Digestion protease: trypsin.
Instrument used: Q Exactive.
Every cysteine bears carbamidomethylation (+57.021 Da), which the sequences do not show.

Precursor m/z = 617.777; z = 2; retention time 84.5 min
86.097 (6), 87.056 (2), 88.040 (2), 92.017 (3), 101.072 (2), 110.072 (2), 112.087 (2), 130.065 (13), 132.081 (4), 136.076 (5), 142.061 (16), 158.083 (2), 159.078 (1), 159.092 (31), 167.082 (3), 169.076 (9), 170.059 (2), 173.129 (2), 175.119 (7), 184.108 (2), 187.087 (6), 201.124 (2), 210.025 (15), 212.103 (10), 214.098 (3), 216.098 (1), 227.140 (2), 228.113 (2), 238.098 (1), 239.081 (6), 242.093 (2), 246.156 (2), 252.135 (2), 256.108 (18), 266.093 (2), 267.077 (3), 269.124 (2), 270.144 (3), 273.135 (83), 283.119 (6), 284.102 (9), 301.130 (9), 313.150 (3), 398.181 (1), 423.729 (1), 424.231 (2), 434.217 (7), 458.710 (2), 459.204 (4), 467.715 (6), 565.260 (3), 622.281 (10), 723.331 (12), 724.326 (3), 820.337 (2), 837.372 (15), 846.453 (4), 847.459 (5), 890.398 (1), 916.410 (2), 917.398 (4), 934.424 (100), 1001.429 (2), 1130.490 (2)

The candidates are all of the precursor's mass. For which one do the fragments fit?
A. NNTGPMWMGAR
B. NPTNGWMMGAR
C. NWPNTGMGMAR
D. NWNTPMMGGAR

NWPNTGMGMAR, listed as C. Number of matched b and y ions: 3 for A, 6 for B, 11 for C and 6 for D.

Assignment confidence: 0.99
Ions assigned: a1 (87.06), immonium R-NH3 (112.09), internal TG (159.08), immonium W (159.09), y1 (175.12), internal PN-CO (184.11), internal PN (212.10), internal NT (216.10), y2 (246.16), a2 (273.14), b2-H2O (283.12), b2-NH3 (284.10), b2 (301.13), internal PNT (313.15), b3 (398.18), y4 (434.22), y9-H2O^2 (458.71), y9-NH3^2 (459.20), y9^2 (467.72), y5 (565.26), y6 (622.28), y7 (723.33), y8-NH3 (820.34), y8 (837.37), y9-H2O (916.41), y9-NH3 (917.40), y9 (934.42)